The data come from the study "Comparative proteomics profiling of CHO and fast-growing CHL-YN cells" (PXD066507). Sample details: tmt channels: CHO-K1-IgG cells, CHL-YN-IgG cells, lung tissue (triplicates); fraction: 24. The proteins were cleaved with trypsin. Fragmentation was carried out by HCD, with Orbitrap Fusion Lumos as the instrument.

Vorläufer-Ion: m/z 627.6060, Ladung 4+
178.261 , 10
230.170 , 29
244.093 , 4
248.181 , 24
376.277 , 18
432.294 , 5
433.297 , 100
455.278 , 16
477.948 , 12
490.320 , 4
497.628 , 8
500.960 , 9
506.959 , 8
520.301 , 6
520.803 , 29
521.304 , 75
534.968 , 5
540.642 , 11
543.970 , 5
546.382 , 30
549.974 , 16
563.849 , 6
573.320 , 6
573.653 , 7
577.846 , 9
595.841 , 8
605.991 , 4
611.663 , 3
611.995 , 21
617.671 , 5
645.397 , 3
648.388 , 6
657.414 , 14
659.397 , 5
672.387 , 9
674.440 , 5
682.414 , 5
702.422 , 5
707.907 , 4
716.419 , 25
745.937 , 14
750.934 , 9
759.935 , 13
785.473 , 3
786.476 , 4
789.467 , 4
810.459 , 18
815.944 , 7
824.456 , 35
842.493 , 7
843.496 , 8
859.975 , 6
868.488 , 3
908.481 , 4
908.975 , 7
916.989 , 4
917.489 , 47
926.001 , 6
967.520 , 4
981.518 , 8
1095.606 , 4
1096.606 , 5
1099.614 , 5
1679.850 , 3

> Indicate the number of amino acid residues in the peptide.
A total of 16 residues.

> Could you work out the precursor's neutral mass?
Applying (m/z − 1.00728) × 4 yields 2506.395 Da.

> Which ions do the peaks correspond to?
376.277 -> y1; 433.297 -> y2; 546.382 -> y3; 674.440 -> y4; 789.467 -> y5; 659.397 -> b7++; 716.419 -> b8++; 477.948 -> b8+++; 759.935 -> b9++; 506.959 -> b9+++; 824.456 -> b10++; 549.974 -> b10+++; 859.975 -> b11++; 573.653 -> b11+++; 917.489 -> b12++; 611.995 -> b12+++; 981.518 -> b13++; 657.414 -> y4-NH3; 842.493 -> y6-H2O; 707.907 -> b8-NH3++; 750.934 -> b9-H2O++; 815.944 -> b10-NH3++; 908.481 -> b12-H2O++; 908.975 -> b12-NH3++; 244.093 -> int. DQ; 230.170 -> cleaved tag

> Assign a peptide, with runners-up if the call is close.
1) (tmt)-RK(tmt)PLFC(cam)GNSEADQLGK(tmt)	firm

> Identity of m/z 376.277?
That's y1 at m/z 376.277, in other words the last residue (K), charge 1+.

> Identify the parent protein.
Cyclin-dependent kinase 4 (Cdk4, A0A8C2M165), residues 210 to 225.

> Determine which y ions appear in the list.
y1, y2, y3, y4 and y5.

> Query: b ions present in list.
b7, b8, b9, b10, b11, b12 and b13.